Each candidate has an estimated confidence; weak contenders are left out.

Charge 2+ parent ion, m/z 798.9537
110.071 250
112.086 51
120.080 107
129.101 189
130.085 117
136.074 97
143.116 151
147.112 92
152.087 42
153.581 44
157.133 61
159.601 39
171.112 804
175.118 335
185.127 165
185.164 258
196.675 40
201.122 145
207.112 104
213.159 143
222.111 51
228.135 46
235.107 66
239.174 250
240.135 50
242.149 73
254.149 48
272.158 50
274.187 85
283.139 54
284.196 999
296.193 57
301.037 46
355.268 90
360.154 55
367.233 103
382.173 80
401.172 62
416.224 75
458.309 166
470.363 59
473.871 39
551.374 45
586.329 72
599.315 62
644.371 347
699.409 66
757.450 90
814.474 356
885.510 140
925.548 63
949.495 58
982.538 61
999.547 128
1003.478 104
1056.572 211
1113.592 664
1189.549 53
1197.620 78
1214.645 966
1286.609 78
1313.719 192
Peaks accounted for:
y1: 175.118
y2: 274.187
y4: 458.309
y6: 644.371
y7: 757.450
y8: 814.474
y9: 885.510
y10: 999.547
y11: 1056.572
y12: 1113.592
y13: 1214.645
y14: 1313.719
b2: 171.112
b3: 284.196
y10-NH3: 982.538
y13-NH3: 1197.620
y13-NH3²⁺: 599.315
a2: 143.116
internal AL-CO: 157.133
internal AL: 185.127
internal LV-CO: 185.164
internal VT: 201.122
internal LV: 213.159
internal GIG: 228.135
internal AGI: 242.149
immonium R-NH3: 112.086
Possible identities:
#1 VALVTGGNAGIGEAIVR - confident, 99%
Formula: C69H121N21O22
Monoisotopic mass: 1595.8995 Da
Share of listed intensity explained: 70%
Bonds covered: 13 of 16
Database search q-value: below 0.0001
Species: Nitrospira moscoviensis
Measured neutral mass: 1595.893 Da
Stretches of unproven order: V1-A2, G12-E13, A14-I15

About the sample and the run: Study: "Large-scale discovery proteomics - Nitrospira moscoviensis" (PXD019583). Species: Nitrospira moscoviensis. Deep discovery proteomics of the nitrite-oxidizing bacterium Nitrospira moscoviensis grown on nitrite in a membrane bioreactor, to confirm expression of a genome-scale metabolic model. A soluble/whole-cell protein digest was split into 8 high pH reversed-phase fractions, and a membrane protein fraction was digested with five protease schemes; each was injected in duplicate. Sample details: run type: fraction series; strain: M-1; genome: NZ_CP011801.1; material: cells; medium: NOB mineral salts medium with nitrite; setting: membrane bioreactor, steady state; extract: soluble protein fraction, high pH reversed-phase fractionated; fraction: high pH fraction 6. Proteins were proteolysed with trypsin. Which instrument? Q Exactive.